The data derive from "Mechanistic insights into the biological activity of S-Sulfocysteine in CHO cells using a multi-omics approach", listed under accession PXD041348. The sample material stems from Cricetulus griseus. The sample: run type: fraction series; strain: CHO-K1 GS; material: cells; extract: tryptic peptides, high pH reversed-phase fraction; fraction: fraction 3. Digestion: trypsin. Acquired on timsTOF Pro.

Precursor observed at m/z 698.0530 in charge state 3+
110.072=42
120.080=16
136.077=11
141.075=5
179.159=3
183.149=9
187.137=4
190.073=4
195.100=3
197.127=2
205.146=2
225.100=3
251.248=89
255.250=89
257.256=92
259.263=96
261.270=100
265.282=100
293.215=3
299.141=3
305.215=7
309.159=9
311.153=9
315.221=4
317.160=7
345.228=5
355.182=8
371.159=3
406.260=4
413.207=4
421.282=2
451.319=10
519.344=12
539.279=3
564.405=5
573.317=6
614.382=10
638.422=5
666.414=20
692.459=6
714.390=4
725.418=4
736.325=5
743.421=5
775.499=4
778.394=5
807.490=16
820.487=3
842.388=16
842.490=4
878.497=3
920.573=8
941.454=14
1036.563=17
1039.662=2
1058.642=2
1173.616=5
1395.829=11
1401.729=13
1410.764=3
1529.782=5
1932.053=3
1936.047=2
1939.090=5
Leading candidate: [TMTpro]-SM[Oxidation]STDVPLVVEYK[TMTpro]
Reliability: good
Monoisotopic mass: 2091.1419 Da
Order not shown by the fragments: S1-M2, S3-D5, P7-V9
Matched peaks: {"b5": 842.388, "b6": 941.454, "Imm-Y": 136.077, "y1": 451.319, "y2": 614.382, "tag ion": 305.215, "y3": 743.421, "y4": 842.490, "y3-H2O": 725.418, "b2": 539.279}